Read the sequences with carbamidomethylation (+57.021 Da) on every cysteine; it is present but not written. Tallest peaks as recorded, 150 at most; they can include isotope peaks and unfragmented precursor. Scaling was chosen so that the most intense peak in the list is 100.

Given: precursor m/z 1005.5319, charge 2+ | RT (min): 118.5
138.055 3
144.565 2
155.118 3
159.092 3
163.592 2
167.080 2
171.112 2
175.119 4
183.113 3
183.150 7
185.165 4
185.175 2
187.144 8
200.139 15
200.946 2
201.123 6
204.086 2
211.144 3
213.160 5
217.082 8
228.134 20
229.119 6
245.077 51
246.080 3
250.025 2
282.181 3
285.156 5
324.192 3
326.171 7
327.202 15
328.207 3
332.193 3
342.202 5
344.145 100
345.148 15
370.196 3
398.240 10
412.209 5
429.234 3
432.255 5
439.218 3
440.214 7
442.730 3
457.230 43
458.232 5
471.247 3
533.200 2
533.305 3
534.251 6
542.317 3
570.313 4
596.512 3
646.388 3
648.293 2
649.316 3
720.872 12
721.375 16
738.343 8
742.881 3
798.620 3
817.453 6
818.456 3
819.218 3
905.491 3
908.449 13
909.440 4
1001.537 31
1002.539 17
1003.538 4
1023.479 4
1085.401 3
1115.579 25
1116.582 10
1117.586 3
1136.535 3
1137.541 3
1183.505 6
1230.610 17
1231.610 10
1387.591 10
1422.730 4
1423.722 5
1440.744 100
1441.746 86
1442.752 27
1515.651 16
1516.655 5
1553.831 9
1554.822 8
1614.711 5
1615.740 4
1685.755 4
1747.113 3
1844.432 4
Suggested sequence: DEVLLPLDNPSGNITGTVR (prob. 0.99)
PTMs: none
Molecular formula: C86H144N24O31
Calculated monoisotopic mass: 2009.0429 Da
Precursor mass error: +3.1 ppm
Matched intensity: 78%
Bond coverage: 12 of 18
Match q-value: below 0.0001
Source protein: Uricase (uox, A0A8C4IAE6)
Protein positions: 274-292
Observed mass: 2009.049 Da
Residues the ladder does not order: D1-E2, P6-L7, P10-S11, G12-N13, G16-V18
Assigned peaks:
m/z 1440.744: y14
m/z 344.145: b3
m/z 1441.746: y14 isotope
m/z 245.077: b2
m/z 457.230: b4
m/z 1001.537: y10
m/z 1442.752: y14 2nd isotope
m/z 1115.579: y11
m/z 228.134: internal NI
m/z 1230.610: y12
m/z 1002.539: y10 isotope
m/z 721.375: y14^2+ isotope
m/z 200.139: internal NI-28
m/z 345.148: b3 isotope
m/z 720.872: y14^2+
m/z 1231.610: y12 isotope
m/z 1116.582: y11 isotope
m/z 1553.831: y15
m/z 217.082: a2
m/z 1554.822: y15 isotope
m/z 326.171: internal PLD
m/z 440.214: internal PLDN
m/z 183.150: internal LP-28
m/z 817.453: y8
m/z 229.119: internal EV
m/z 201.123: internal TV
m/z 1423.722: y14-17
m/z 458.232: b4 isotope
m/z 432.255: y4
m/z 342.202: internal EVL
m/z 285.156: internal GNI
m/z 213.160: internal VL
m/z 185.165: internal VL-28
m/z 1003.538: y10 2nd isotope
m/z 570.313: b5
m/z 1422.730: y14-18
m/z 175.119: y1
m/z 646.388: y6
m/z 211.144: internal LP
m/z 533.305: y5
m/z 324.192: internal EVL-18
m/z 542.317: a5
m/z 439.218: b4-18
m/z 246.080: b2 isotope
m/z 1117.586: y11 2nd isotope
m/z 818.456: y8 isotope
m/z 429.234: a4
m/z 183.113: internal TV-18

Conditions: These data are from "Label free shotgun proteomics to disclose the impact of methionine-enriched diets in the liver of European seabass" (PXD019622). Origin (species): Dicentrarchus labrax. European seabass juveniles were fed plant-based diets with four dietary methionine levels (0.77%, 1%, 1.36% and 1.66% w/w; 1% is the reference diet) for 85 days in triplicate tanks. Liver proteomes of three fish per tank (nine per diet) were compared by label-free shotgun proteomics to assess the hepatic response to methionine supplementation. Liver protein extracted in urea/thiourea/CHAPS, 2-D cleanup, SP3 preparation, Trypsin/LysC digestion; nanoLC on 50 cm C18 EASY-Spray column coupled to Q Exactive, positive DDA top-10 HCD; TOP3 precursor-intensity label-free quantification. Conditions of this sample: material: liver; time: 85 days of feeding. The peptides come from proteins digested with trypsin. Instrument | Q Exactive.